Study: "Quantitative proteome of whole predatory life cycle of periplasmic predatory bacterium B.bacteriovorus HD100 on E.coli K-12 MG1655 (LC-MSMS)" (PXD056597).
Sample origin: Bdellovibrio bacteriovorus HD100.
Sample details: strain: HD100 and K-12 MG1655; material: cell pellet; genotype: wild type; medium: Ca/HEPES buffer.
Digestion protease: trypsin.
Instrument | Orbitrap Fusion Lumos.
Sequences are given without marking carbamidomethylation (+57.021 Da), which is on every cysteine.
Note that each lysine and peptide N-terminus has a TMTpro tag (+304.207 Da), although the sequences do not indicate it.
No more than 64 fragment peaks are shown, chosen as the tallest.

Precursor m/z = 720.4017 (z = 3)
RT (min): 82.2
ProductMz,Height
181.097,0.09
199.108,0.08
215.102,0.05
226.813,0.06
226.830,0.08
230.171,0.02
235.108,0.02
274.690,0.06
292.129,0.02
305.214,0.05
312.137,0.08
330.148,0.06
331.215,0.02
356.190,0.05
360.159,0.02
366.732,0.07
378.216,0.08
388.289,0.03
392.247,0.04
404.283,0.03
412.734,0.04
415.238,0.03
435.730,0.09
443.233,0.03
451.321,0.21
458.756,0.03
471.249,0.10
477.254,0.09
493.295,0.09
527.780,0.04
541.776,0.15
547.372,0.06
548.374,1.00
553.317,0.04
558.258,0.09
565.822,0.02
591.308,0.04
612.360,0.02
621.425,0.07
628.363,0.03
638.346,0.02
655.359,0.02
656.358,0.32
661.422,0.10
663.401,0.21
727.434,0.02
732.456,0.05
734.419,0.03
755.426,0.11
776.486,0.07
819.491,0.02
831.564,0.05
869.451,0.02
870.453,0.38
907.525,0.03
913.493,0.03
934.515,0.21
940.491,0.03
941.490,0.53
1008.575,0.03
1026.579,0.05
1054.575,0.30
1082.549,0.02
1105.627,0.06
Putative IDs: {"STYVDALPTMIDPK": "firm"}
Modifications: only the fixed ones
Theoretical neutral mass: 2158.1841 Da
Source protein: DNA polymerase I (polA, Q6MPP6)
Protein positions: 578-591
Taxon: Bdellovibrio bacteriovorus
Measured neutral mass: 2158.183 Da
Residues whose order the peaks leave open: none
Annotated peaks:
451.321 y(1)
548.374 y(2)
274.690 y(2) 2+
663.401 y(3)
776.486 y(4)
907.525 y(5)
1008.575 y(6)
1105.627 y(7)
553.317 y(7) 2+
392.247 b(1)
493.295 b(2)
656.358 b(3)
755.426 b(4)
870.453 b(5)
941.490 b(6)
1054.575 b(7)
638.346 b(3)-H2O
628.363 a(3)
727.434 a(4)
913.493 a(6)
1026.579 a(7)
181.097 internal PT-H2O
199.108 internal PT
215.102 internal VD
312.137 internal PTM-H2O
330.148 internal PTM
360.159 internal MID
443.233 internal LPTM
558.258 internal PTMID
305.214 cleaved tag